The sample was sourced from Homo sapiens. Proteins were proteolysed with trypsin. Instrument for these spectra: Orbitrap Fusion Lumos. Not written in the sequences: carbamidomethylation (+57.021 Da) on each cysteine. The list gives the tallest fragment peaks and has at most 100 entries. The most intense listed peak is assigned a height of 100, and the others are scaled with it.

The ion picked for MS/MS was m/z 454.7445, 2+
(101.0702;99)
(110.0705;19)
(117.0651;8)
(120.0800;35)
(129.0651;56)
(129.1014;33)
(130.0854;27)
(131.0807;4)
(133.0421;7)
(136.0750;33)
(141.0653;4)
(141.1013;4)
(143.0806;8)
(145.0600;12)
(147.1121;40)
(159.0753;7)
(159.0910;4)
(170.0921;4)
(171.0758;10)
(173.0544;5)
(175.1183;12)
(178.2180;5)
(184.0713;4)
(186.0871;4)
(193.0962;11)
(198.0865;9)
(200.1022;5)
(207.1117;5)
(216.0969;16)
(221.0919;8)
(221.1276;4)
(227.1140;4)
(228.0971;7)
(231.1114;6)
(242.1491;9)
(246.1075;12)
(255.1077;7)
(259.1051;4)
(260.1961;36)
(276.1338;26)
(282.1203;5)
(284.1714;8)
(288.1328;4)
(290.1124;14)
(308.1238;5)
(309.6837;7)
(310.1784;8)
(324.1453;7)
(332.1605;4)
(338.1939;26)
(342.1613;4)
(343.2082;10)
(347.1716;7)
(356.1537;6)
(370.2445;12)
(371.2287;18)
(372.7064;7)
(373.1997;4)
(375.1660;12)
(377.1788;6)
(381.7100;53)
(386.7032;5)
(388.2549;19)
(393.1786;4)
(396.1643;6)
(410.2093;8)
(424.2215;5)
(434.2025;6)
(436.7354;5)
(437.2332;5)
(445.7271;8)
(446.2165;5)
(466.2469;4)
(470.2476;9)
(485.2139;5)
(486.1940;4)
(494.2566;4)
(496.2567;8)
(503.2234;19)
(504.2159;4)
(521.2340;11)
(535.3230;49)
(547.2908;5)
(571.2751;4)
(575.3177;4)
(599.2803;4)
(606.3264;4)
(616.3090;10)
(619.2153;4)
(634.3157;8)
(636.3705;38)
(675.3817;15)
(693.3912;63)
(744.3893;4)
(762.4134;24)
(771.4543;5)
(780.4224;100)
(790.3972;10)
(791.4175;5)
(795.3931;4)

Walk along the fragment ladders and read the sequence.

For precursor m/z 454.7445 and charge 2+: neutral mass 907.474 Da.

Take water plus a proton (19.018) as the start and read the y series from the C-terminus:
y1 147.1121: +128.0943 = K
y2 260.1961: +113.0840 = L/I
y3 388.2549: +128.0588 = Q
y4 535.3230: +147.0681 = F
y5 636.3705: +101.0475 = T
y6 693.3912: +57.0207 = G
y7 780.4224: +87.0312 = S
Interval from the last y ion to the full peptide (MH+): 128.06 = a gap that could be Q, or A + G

b series, reading in from the N-terminus, initial value a proton (1.007):
b(n) 129.0651: +128.0578 = a gap that could be Q, or A + G
b(n) 216.0969: +87.0318 = S
b(n) 521.2340: +305.1371 = residues left unassigned
Subtract the last b ion from the whole peptide (MH+, less water): 369.24 = residues left unassigned

So far the sequence reads {128.0578}SGTFQLK, with masses in place of the unread parts. Mass does not tell L from I, so L stands for either.

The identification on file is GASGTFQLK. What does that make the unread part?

128.0578: GA, 128.059 by calculation
Total: 907.476 Da calculated, 907.474 Da from the precursor.

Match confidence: secure, 99%
Assignments: 101.0702 a2; 117.0651 int. SG-CO; 120.0800 Imm-F; 129.0651 b2; 129.1014 y1-H2O; 130.0854 y1-NH3; 131.0807 int. AS-CO; 141.0653 int. AS-H2O; 145.0600 int. SG; 147.1121 y1; 159.0753 int. AS; 198.0865 b3-H2O; 216.0969 b3; 228.0971 int. SGT-H2O; 242.1491 int. QL; 246.1075 int. SGT; 255.1077 b4-H2O; 260.1961 y2; 276.1338 int. FQ; 309.6837 y5-H2O(2+); 310.1784 y5-NH3(2+); 338.1939 y6-H2O(2+); 356.1537 b5-H2O; 370.2445 y3-H2O; 371.2287 y3-NH3; 377.1788 int. TFQ; 381.7100 y7-H2O(2+); 388.2549 y3; 393.1786 int. SGTF; 434.2025 int. GTFQ; 503.2234 b6-H2O; 521.2340 b6; 535.3230 y4; 636.3705 y5; 675.3817 y6-H2O; 693.3912 y6; 762.4134 y7-H2O; 780.4224 y7